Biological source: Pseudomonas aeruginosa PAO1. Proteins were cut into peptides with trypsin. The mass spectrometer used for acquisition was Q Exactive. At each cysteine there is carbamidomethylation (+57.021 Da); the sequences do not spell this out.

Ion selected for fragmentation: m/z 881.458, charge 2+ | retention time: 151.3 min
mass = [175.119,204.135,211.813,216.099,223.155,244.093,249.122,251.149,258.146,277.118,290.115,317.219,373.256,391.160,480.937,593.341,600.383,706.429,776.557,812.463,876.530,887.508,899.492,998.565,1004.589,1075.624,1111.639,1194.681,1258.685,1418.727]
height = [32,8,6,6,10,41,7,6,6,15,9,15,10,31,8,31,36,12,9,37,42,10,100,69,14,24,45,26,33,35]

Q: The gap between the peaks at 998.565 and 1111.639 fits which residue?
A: They sit 113.074 apart, and that matches leucine or isoleucine (L/I) (residue mass 113.084).

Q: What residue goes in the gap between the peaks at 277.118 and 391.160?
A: The step is 114.042; asparagine (N) has residue mass 114.043 and matches it.

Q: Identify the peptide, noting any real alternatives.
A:
1. FENLM[Oxidation]IVSPDIGGVVR (prob. 90%)

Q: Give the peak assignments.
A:
y(1)	175.12
y(3)	373.26
y(6)	600.38
y(8)	812.46
y(9)	899.49
y(10)	998.57
y(11)	1111.64
y(12)	1258.69
b(2)	277.12
b(3)	391.16
y(12)-CH4SO	1194.68
a(2)	249.12
Likely interfering peptide: NEVDNNAQGILGYVVR, 2+, precursor 880.94. Ions: b(2) 244.09, y(5) 593.34, y(6) 706.43, y(8) 876.53, y(9) 1004.59, y(10) 1075.62